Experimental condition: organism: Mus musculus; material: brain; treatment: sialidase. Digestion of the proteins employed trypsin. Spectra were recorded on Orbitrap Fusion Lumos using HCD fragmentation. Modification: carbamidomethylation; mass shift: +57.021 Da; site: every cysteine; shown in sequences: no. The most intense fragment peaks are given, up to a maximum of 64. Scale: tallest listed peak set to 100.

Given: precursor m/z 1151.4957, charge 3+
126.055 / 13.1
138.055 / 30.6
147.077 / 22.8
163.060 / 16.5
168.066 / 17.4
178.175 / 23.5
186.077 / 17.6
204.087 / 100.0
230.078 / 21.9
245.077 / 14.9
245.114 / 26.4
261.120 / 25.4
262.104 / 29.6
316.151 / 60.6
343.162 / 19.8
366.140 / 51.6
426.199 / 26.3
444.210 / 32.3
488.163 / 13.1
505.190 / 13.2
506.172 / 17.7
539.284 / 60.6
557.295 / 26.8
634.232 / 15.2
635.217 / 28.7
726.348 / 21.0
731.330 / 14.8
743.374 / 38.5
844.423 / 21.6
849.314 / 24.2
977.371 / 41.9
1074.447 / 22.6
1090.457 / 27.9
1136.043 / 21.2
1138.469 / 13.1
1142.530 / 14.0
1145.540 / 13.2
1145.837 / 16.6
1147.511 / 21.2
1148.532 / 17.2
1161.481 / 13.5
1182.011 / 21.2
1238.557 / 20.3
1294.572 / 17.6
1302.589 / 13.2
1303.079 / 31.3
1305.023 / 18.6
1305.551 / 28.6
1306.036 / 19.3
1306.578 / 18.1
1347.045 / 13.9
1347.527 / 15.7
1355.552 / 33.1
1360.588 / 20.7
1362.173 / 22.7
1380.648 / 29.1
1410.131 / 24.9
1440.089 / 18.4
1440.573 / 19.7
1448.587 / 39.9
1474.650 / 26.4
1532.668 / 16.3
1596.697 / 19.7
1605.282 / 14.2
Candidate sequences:
- DNLTLWTSDMQGDGEEQNKEALQDVEDEN[+0.9840]Q [favoured, 65%]
- DNLTLWTSDMQGDGEEQNKEALQ[+0.9840]DVEDENQ [outside chance, 20%]
- DNLTLWTSDMQGDGEEQNKEALQDVEDENQ[+0.9840] [outside chance, 10%]
Observed mass: 3451.465 Da
Marked peaks (top candidate): y1 = 147.08, b2 = 230.08, y2-NH3 = 245.08, y2 = 262.10, b3 = 343.16, b4-H2O = 426.20, b4 = 444.21, y4-H2O = 488.16, y4 = 506.17, b5-H2O = 539.28, b5 = 557.30, y5 = 635.22, b6-NH3 = 726.35, b6 = 743.37, b7 = 844.42, y7 = 849.31, y8 = 977.37, y19++ = 1074.45, y9 = 1090.46, y20++ = 1138.47, b21++ = 1182.01, b22++ = 1238.56, b23++ = 1302.59, y23++ = 1305.02, y24-NH3++ = 1347.05, y24++ = 1355.55, y25-NH3++ = 1440.09, y25++ = 1448.59, y13 = 1532.67